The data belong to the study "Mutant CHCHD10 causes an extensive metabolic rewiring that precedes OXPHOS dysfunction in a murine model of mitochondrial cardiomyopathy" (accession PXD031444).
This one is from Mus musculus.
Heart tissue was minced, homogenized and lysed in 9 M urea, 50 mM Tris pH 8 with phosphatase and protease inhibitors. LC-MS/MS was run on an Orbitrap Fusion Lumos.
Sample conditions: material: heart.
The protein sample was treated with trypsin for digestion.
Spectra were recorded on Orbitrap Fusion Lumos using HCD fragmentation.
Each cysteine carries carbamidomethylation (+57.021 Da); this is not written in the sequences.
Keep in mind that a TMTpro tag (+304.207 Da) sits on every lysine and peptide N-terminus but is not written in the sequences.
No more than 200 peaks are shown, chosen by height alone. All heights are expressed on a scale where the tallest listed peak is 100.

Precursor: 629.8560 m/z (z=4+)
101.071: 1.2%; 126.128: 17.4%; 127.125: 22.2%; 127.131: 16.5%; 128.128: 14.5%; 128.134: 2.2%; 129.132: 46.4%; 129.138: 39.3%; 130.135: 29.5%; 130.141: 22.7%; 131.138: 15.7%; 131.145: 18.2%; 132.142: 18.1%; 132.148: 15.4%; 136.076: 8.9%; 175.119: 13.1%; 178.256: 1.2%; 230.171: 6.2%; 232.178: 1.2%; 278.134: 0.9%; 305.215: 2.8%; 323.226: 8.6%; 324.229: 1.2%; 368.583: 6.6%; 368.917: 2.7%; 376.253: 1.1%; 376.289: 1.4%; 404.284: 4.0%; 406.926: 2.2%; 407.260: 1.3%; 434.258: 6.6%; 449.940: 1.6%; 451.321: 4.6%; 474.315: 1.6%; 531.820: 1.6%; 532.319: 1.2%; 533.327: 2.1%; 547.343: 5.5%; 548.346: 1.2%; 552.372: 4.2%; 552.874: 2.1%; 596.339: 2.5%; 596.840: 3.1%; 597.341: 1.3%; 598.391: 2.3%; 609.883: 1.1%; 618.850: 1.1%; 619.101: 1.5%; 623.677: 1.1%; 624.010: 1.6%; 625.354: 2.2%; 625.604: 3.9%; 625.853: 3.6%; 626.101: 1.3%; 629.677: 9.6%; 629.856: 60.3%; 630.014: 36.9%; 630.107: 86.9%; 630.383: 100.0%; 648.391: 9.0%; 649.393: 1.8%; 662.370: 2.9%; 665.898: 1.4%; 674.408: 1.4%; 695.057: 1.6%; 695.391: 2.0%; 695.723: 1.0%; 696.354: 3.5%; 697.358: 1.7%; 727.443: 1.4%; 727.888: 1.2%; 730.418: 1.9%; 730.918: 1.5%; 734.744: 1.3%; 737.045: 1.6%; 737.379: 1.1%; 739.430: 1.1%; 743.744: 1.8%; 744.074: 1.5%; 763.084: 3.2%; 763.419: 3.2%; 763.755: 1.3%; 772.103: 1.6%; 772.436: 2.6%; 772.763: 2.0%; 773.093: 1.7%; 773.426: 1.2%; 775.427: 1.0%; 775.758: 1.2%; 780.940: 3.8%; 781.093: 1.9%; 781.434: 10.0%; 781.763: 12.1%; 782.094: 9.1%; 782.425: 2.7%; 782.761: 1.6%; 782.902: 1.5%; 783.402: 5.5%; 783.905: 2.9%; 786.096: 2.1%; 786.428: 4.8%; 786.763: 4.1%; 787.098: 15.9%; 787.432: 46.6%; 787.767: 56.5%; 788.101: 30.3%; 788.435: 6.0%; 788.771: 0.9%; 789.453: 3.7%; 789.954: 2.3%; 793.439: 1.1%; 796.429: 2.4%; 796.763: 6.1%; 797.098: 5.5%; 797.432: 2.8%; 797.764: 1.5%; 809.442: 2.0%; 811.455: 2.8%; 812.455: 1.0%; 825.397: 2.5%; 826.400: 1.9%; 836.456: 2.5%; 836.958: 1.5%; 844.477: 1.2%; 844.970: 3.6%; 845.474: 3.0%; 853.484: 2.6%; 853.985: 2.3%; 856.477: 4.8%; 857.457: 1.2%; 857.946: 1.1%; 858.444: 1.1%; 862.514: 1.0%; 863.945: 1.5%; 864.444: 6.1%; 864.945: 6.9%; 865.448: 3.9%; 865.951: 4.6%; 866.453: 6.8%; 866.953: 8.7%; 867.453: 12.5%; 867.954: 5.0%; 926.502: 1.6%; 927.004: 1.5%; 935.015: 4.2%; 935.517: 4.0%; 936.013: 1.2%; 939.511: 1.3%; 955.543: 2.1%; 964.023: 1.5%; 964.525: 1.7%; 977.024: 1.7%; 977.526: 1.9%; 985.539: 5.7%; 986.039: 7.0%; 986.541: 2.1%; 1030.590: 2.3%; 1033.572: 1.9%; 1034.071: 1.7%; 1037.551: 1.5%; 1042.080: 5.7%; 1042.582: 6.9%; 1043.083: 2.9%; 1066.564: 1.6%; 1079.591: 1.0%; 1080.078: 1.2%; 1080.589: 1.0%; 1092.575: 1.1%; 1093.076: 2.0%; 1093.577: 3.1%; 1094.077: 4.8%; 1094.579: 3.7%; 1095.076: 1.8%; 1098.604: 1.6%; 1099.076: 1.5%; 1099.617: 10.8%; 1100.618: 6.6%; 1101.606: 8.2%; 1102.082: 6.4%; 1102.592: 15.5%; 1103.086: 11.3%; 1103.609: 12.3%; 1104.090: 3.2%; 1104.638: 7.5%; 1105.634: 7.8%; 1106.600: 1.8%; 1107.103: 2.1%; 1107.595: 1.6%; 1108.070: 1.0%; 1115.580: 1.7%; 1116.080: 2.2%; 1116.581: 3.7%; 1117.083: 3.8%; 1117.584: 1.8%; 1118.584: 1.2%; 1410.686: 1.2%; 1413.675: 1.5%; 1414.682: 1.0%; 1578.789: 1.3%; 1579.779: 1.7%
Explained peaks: 175.12 [y1], 552.37 [y6^2], 368.58 [y6^3], 609.88 [y7^2], 406.93 [y7^3], 674.41 [y8^2], 449.94 [y8^3], 789.45 [y10^2], 853.48 [y11^2], 935.02 [y12^2], 623.68 [y12^3], 985.54 [y13^2], 1042.08 [y14^2], 695.06 [y14^3], 434.26 [b1], 547.34 [b2], 648.39 [b3], 811.46 [b4], 939.51 [b5], 1413.68 [b9], 743.74 [b13^3], 781.43 [b14^3], 665.90 [y8-17^2], 730.42 [y9-17^2], 780.94 [y10-17^2], 844.48 [y11-18^2], 844.97 [y11-17^2], 926.50 [y12-17^2], 977.02 [y13-17^2], 1033.57 [y14-17^2], 793.44 [b4-18], 1106.60 [b13-17^2], 625.35 [prec-18^4], 625.60 [prec-17^4], 629.86 [prec^4], 101.07 [imm Q], 136.08 [imm Y], 305.22 [cleaved tag], 126.13 [reporter], 127.13 [reporter], 127.13 [reporter], 128.13 [reporter], 128.13 [reporter], 129.13 [reporter], 129.14 [reporter], 130.14 [reporter], 130.14 [reporter], 131.14 [reporter], 131.15 [reporter], 132.14 [reporter], 132.15 [reporter], 368.92 [y6^3 M+1], 407.26 [y7^3 M+1], 548.35 [b2 M+1], 552.87 [y6^2 M+1], 624.01 [y12^3 M+1], 625.85 [prec-17^4 M+1], 626.10 [prec-17^4 M+2], 630.11 [prec^4 M+1], 649.39 [b3 M+1], 695.39 [y14^3 M+1], 695.72 [y14^3 M+2], 730.92 [y9-17^2 M+1], 744.07 [b13^3 M+1], 781.76 [b14^3 M+1], 782.09 [b14^3 M+2], 782.43 [b14^3 M+3], 789.95 [y10^2 M+1], 812.46 [b4 M+1], 845.47 [y11-17^2 M+1], 853.99 [y11^2 M+1], 927.00 [y12-17^2 M+1], 935.52 [y12^2 M+1], 936.01 [y12^2 M+2], 977.53 [y13-17^2 M+1], 986.04 [y13^2 M+1], 986.54 [y13^2 M+2], 1034.07 [y14-17^2 M+1], 1042.58 [y14^2 M+1], 1043.08 [y14^2 M+2], 1107.10 [b13-17^2 M+1], 1107.60 [b13-17^2 M+2], 1414.68 [b9 M+1]
Potential peptides:
- ELTYQTEEDRKNILR [50%]
- ELTYQTEEDRKNLLR [50%]
I/L variants: identical fragment masses.
Observed mass: 2515.395 Da